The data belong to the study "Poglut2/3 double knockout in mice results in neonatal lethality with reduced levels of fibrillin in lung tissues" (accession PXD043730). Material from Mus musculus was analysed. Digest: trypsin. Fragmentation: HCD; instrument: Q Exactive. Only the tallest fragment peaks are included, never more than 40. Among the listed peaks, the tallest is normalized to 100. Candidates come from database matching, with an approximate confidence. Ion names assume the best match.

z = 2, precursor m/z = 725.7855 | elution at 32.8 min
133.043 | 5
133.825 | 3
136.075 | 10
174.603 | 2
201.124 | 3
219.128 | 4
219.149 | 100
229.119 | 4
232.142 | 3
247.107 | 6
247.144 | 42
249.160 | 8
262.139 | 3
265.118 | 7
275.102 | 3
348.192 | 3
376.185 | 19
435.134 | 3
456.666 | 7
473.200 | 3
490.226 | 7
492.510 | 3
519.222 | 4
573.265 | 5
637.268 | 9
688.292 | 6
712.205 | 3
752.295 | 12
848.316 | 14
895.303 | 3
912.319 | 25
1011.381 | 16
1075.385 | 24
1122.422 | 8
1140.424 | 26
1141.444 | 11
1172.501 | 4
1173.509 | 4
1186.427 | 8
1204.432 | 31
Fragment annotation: imm. C(cam) = 133.043, imm. Y = 136.075, int. VE-CO = 201.124, a2 = 219.149, int. VE = 229.119, b2 = 247.144, y2 = 262.139, a3 = 348.192, b3 = 376.185, y7^2 = 456.666, y4-NH3 = 473.200, y4 = 490.226, y5-CH4SO = 573.265, y5 = 637.268, y6-CH4SO = 688.292, y6 = 752.295, y7-CH4SO = 848.316, y7-NH3 = 895.303, y7 = 912.319, y8-CH4SO = 1011.381, b8 = 1075.385, y9-CH4SO = 1140.424, y9-H2O = 1186.427, y9 = 1204.432
Sequence: FVEYC(cam)DM(ox)NNDK (confidence 0.99)
Chemical formula: C60H87N15O23S2; Calculated mass: 1449.5541 Da; Intensity explained: 84%; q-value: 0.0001; Protein match: SPARC-related modular calcium-binding protein 2 (Smoc2, Q8CD91); Protein positions: 392-402; Species: Mus musculus; Observed mass: 1449.556 Da